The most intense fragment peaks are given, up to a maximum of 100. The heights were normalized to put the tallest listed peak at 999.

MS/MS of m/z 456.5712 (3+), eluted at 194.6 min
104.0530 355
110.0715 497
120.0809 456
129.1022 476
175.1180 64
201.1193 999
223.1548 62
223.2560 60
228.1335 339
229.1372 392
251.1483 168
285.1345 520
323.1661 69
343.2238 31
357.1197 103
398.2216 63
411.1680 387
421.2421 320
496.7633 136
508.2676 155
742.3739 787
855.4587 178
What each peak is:
m/z 175.1180: y(1) +R
m/z 508.2676: y(3) +WF
m/z 323.1661: y(4)(2+) +H
m/z 742.3739: y(5) +P
m/z 855.4587: y(6) +L
m/z 496.7633: y(7)(2+) +H
m/z 110.0715: immonium H
m/z 120.0809: immonium F
Best hit: DIFHLPHWFR [firm, 99%]
Chemical formula: C68H90N18O13
Calculated monoisotopic mass: 1366.6935 Da
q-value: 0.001
From protein: NAD-specific glutamate dehydrogenase (gdhB, Q88L55)
Position in protein: 1375-1384
Order not fixed by the main ion series: D1-F3, W8-F9

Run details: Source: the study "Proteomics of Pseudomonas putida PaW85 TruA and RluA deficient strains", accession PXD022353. Organism: Pseudomonas putida KT2440. Experimental condition: strain: PaW85 (KT2440 isogenic); material: whole cells; genotype: rluA deletion; medium: M9 glucose + casamino acids; time: mid-log phase. The protease used was trypsin. Spectra from LTQ Orbitrap XL.